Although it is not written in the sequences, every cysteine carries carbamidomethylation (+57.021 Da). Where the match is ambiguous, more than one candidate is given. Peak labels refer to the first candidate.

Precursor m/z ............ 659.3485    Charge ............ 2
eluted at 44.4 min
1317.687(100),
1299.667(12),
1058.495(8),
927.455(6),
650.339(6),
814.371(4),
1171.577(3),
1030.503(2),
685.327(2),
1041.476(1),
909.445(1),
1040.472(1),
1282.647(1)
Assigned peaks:
p-H2O++	650.339
b_6	685.327
b_7	814.371
b_8-H2O	909.445
b_8	927.455
a_9	1030.503
b_9-NH3	1041.476
b_9	1058.495
b_10	1171.577
p	1317.687
Candidate sequences: {"QVGREDELMIK": "99%"}
Modifications: none | Calculated monoisotopic mass: 1316.6758 Da | Share of listed intensity explained: 90% | Protein: Phage protein (A0A6M4B7D8) | Position in protein: 68-78 | Precursor neutral mass: 1316.682 Da

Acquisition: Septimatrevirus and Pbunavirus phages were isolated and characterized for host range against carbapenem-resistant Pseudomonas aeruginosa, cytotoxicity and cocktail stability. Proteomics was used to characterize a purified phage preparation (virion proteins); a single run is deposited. The protein sample was treated with trypsin for digestion. Instrument | timsTOF HT.